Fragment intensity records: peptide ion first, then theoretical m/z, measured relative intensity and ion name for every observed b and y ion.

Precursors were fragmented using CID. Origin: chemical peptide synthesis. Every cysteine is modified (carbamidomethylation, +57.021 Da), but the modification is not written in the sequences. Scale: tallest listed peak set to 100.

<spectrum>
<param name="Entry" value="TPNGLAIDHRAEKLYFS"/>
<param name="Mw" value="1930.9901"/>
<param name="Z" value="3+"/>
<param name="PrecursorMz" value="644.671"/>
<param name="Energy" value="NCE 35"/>
<mz_values>199.11 253.12 313.15 370.17 416.18 429.22 460.24 483.26 507.27 529.27 538.29 554.29 573.80 575.80 633.32 638.33 657.36 667.38 689.86 702.37 725.38 758.92 781.92 782.40 786.40 810.43 840.45 857.44 867.45 913.98 915.98 1150.60</mz_values>
<intensity_values>2 2 2 2 2 1 2 4 2 3 2 6 6 100 6 3 4 9 9 3 23 4 5 42 2 15 8 4 27 6 2 1</intensity_values>
<label>"b2" "y2" "b3" "b4" "y3" "y7^2" "b9^2" "b5" "y8^2" "y4" "b10^2" "b6" "b11^2" "y9^2" "y10^2" "b12^2" "y5" "b7" "y11^2" "b13^2" "y12^2" "b14^2" "y13^2" "b8" "y6" "y14^2" "b15^2" "y7" "y15^2" "b16^2" "y16^2" "y9"</label>
</spectrum>

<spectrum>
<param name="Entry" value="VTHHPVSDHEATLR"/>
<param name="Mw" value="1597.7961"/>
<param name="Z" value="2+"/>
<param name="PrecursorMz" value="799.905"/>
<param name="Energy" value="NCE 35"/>
<mz_values>338.18 389.25 460.29 475.24 562.79 572.29 589.33 631.32 656.31 671.36 699.85 712.85 726.39 750.37 758.39 841.42 873.42 928.45 1010.48 1027.52 1124.57 1139.52 1210.56 1261.63 1424.69</mz_values>
<intensity_values>5 1 4 18 4 1 1 7 2 2 17 2 26 9 6 3 13 6 1 2 100 4 1 11 2</intensity_values>
<label>"b3" "y3" "y4" "b4" "y10^2" "b5" "y5" "y11^2" "b12^2" "b6" "y12^2" "b13^2" "y6" "y13^2" "b7" "y7" "b8" "y8" "b9" "y9" "y10" "b10" "b11" "y11" "b13"</label>
</spectrum>

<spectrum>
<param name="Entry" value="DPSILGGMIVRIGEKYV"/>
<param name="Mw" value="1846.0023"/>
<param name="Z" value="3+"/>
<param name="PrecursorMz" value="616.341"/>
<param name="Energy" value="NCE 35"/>
<mz_values>213.09 281.15 300.12 413.20 482.28 526.29 538.29 570.32 583.31 595.31 604.35 632.86 661.37 708.39 717.91 719.89 774.45 817.97 864.49 865.47 866.49</mz_values>
<intensity_values>2 1 3 3 2 14 2 2 3 3 4 5 38 1 100 1 16 23 1 2 1</intensity_values>
<label>"b2" "y2" "b3" "b4" "y8^2" "b5" "y4" "b11^2" "b6" "y5" "y10^2" "y11^2" "y12^2" "y6" "y13^2" "b14^2" "y14^2" "y15^2" "y7" "b16^2" "y16^2"</label>
</spectrum>

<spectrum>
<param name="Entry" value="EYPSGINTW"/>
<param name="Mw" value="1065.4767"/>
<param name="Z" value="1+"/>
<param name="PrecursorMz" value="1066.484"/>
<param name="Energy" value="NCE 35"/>
<mz_values>420.19 534.22 590.29 647.30 761.35 774.38 862.39</mz_values>
<intensity_values>2 1 2 12 4 100 11</intensity_values>
<label>"y3" "b5" "y5" "b6" "b7" "y7" "b8"</label>
</spectrum>

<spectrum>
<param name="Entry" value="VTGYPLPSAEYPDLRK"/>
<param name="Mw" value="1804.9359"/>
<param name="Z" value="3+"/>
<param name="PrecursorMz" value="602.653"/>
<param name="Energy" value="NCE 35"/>
<mz_values>201.12 421.21 588.31 693.37 774.91 803.42 853.94</mz_values>
<intensity_values>3 8 4 100 4 78 7</intensity_values>
<label>"b2" "b4" "y10^2" "y12^2" "y13^2" "y14^2" "y15^2"</label>
</spectrum>

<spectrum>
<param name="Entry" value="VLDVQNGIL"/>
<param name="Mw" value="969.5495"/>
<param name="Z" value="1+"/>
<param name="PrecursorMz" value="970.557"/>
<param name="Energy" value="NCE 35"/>
<mz_values>328.19 416.25 427.26 544.31 555.31 643.38 669.36 726.38 758.40 839.46</mz_values>
<intensity_values>5 2 4 11 14 4 17 38 6 100</intensity_values>
<label>"b3" "y4" "b4" "y5" "b5" "y6" "b6" "b7" "y7" "b8"</label>
</spectrum>

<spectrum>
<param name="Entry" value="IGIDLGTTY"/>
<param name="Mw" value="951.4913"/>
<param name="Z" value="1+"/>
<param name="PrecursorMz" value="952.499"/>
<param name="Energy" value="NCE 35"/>
<mz_values>283.13 384.18 399.22 441.20 512.31 554.28 569.33 669.31 670.38 771.42 782.39 839.41</mz_values>
<intensity_values>2 2 50 3 43 43 27 22 60 100 12 3</intensity_values>
<label>"y2" "y3" "b4" "y4" "b5" "y5" "b6" "y6" "b7" "b8" "y7" "y8"</label>
</spectrum>

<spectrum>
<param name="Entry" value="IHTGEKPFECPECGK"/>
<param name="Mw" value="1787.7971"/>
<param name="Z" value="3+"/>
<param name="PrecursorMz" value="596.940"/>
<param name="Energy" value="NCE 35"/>
<mz_values>251.15 352.20 364.16 520.26 562.23 590.26 626.28 719.31 750.29 769.83 821.85 1123.45</mz_values>
<intensity_values>20 3 3 3 8 8 3 22 3 100 5 2</intensity_values>
<label>"b2" "b3" "y3" "b9^2" "y9^2" "y5" "y10^2" "y12^2" "y6" "y13^2" "b14^2" "y9"</label>
</spectrum>

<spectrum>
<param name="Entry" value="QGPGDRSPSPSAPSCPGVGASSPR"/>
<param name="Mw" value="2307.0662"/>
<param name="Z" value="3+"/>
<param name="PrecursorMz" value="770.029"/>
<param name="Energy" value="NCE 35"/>
<mz_values>272.17 283.14 340.16 359.20 365.70 398.19 414.22 441.71 446.24 455.19 490.23 494.24 517.27 533.75 537.75 569.27 574.29 586.28 611.29 617.79 621.80 661.31 673.36 698.32 713.84 730.38 741.33 805.88 818.36 827.44 849.40 867.90 882.41 896.41 927.45 931.93 975.44 984.96 987.47 1018.96 1062.00 1066.49 1067.48 1074.50 1090.51 1137.53 1171.55 1242.59 1329.62 1481.64</mz_values>
<intensity_values>3 3 1 6 1 3 12 1 6 2 1 9 9 2 2 27 37 100 12 5 15 3 4 3 38 7 22 4 3 77 5 10 7 3 48 3 3 2 10 2 21 4 3 10 1 30 52 2 1 1</intensity_values>
<label>"y2" "b3" "b4" "y3" "y8^2" "b8^2" "y9^2" "b9^2" "y4" "b5" "b10^2" "y10^2" "y5" "b11^2" "y11^2" "b12^2" "y6" "y12^2" "b6" "b13^2" "y13^2" "b14^2" "y7" "b7" "y15^2" "y8" "b15^2" "y17^2" "b17^2" "y9" "y18^2" "b18^2" "b9" "b19^2" "y19^2" "b20^2" "b21^2" "y20^2" "y10" "b22^2" "y22^2" "b11" "b23^2" "y11" "y23^2" "b12" "y12" "y13" "y14" "b15"</label>
</spectrum>

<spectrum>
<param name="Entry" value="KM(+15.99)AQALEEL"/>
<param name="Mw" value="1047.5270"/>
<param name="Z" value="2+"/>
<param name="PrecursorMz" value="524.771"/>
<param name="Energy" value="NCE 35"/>
<mz_values>261.14 276.14 330.18 347.17 390.19 394.70 459.22 475.23 503.27 546.27 574.31 659.35 702.37 773.40 788.40 917.44 920.44</mz_values>
<intensity_values>14 2 2 5 18 21 100 14 23 15 9 45 4 4 66 31 2</intensity_values>
<label>"y2" "b2" "b6^2" "b3" "y3" "b7^2" "b8^2" "b4" "y4" "b5" "y5" "b6" "y6" "y7" "b7" "b8" "y8"</label>
</spectrum>

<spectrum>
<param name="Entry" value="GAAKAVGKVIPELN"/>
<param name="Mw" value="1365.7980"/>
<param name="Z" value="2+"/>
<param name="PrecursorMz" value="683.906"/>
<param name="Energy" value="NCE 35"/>
<mz_values>246.14 328.20 399.24 472.24 498.30 555.32 561.34 584.36 585.32 617.88 619.88 655.40 782.49 812.49 869.51 895.57 968.58 992.63 1039.61 1121.67 1234.75</mz_values>
<intensity_values>3 2 5 57 12 3 17 2 9 43 3 1 8 2 14 100 11 1 13 4 1</intensity_values>
<label>"y2" "b4" "b5" "y4" "b6" "b7" "b12^2" "y11^2" "y5" "b13^2" "y12^2" "y13^2" "b9" "y7" "y8" "b10" "y9" "b11" "y10" "b12" "b13"</label>
</spectrum>

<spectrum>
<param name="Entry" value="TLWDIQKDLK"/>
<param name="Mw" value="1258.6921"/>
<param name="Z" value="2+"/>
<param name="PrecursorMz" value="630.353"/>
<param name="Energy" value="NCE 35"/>
<mz_values>215.14 260.20 372.73 375.22 401.22 500.76 503.32 516.25 523.29 579.83 744.46 757.39 859.49 885.48 1000.51 1045.57 1113.59</mz_values>
<intensity_values>6 49 2 7 3 2 7 8 100 9 21 3 31 2 95 43 13</intensity_values>
<label>"b2" "y2" "y6^2" "y3" "b3" "b8^2" "y4" "b4" "y8^2" "y9^2" "y6" "b6" "y7" "b7" "b8" "y8" "b9"</label>
</spectrum>